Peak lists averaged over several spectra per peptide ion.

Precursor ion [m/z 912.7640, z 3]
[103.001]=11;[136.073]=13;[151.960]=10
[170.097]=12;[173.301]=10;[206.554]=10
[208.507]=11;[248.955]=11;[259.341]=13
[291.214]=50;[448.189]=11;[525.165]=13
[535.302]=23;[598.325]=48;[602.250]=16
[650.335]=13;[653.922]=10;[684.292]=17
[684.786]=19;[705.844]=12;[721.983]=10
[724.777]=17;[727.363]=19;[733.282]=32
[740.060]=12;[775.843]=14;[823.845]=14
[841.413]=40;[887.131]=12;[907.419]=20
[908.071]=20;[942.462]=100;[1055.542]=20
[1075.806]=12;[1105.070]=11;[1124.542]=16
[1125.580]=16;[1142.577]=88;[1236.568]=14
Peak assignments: 291.214: y1, 535.302: b3, 598.325: y4, 727.363: y5, 841.413: y6, 942.462: y7, 1055.542: y8, 1142.577: y9
Likeliest peptide: (itraq4)-INYNNNNNNM(ox)DISITNEGSYK(itraq4) (confidence 0.90)
Formula: C108[13C]6H178N32[15N]2O42S

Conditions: Derived from Plasmodium falciparum. The method of fragmentation was HCD.